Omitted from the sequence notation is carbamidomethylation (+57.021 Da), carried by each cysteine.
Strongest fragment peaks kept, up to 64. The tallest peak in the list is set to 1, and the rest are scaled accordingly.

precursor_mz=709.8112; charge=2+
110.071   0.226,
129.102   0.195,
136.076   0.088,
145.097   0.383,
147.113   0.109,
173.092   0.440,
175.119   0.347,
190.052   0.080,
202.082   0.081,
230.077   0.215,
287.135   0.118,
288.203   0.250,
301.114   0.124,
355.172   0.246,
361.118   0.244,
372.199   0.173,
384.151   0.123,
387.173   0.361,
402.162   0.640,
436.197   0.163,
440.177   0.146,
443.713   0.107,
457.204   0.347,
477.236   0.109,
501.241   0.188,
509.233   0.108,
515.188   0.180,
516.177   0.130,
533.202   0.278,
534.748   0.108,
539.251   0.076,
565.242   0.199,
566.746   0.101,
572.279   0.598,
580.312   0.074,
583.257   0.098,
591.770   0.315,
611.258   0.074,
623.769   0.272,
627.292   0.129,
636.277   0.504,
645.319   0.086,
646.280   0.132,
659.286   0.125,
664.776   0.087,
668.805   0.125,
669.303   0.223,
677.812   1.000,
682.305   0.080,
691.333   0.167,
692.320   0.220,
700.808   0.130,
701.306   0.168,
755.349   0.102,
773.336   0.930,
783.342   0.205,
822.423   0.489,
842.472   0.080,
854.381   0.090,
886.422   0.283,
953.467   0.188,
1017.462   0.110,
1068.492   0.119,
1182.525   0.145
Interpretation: TANDMIHAENM(ox)R (very strong, 99%)
Mods: oxidation on M11 | Calculated mass: 1417.6078 Da | Mass error: +0.0 ppm | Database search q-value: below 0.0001 | Measured neutral mass: 1417.608 Da | Order taken from the database: N10-M11
Labelled peaks:
110.071   0.226 (immonium H),
129.102   0.195 (?),
136.076   0.088 (?),
145.097   0.383 (a2),
147.113   0.109 (?),
173.092   0.440 (b2),
175.119   0.347 (y1),
190.052   0.080 (?),
202.082   0.081 (int. ND-CO),
230.077   0.215 (int. ND),
287.135   0.118 (b3),
288.203   0.250 (?),
301.114   0.124 (int. AND),
355.172   0.246 (y6-CH4SO²⁺),
361.118   0.244 (int. NDM),
372.199   0.173 (y3-CH4SO),
384.151   0.123 (b4-H2O),
387.173   0.361 (y6²⁺),
402.162   0.640 (b4),
436.197   0.163 (y3),
440.177   0.146 (?),
443.713   0.107 (y7²⁺),
457.204   0.347 (?),
477.236   0.109 (y8-CH4SO²⁺),
501.241   0.188 (y4-CH4SO),
509.233   0.108 (y8²⁺),
515.188   0.180 (b5-H2O),
516.177   0.130 (b5-NH3),
533.202   0.278 (b5),
534.748   0.108 (y9-CH4SO²⁺),
539.251   0.076 (?),
565.242   0.199 (y4),
566.746   0.101 (y9²⁺),
572.279   0.598 (y5-CH4SO),
580.312   0.074 (?),
583.257   0.098 (?),
591.770   0.315 (y10-CH4SO²⁺),
611.258   0.074 (?),
623.769   0.272 (y10²⁺),
627.292   0.129 (y11-CH4SO²⁺),
636.277   0.504 (y5),
645.319   0.086 (?),
646.280   0.132 (b6),
659.286   0.125 (y11²⁺),
664.776   0.087 (?),
668.805   0.125 (?),
669.303   0.223 (?),
677.812   1.000 (prec-CH4SO²⁺),
682.305   0.080 (?),
691.333   0.167 (?),
692.320   0.220 (?),
700.808   0.130 (prec-H2O²⁺),
701.306   0.168 (prec-H2O²⁺ isotope),
755.349   0.102 (a7),
773.336   0.930 (y6),
783.342   0.205 (b7),
822.423   0.489 (y7-CH4SO),
842.472   0.080 (?),
854.381   0.090 (b8),
886.422   0.283 (y7),
953.467   0.188 (y8-CH4SO),
1017.462   0.110 (y8),
1068.492   0.119 (y9-CH4SO),
1182.525   0.145 (y10-CH4SO)

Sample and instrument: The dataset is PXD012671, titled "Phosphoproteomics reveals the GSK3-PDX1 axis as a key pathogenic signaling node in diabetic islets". The study covers Homo sapiens and Mus musculus. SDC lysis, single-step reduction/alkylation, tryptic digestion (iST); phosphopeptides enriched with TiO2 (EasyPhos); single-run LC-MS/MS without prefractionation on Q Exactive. Recorded for this sample: material: pancreatic islets. The proteins were cleaved with trypsin. The measurements used Q Exactive as the mass spectrometer and HCD for fragmentation.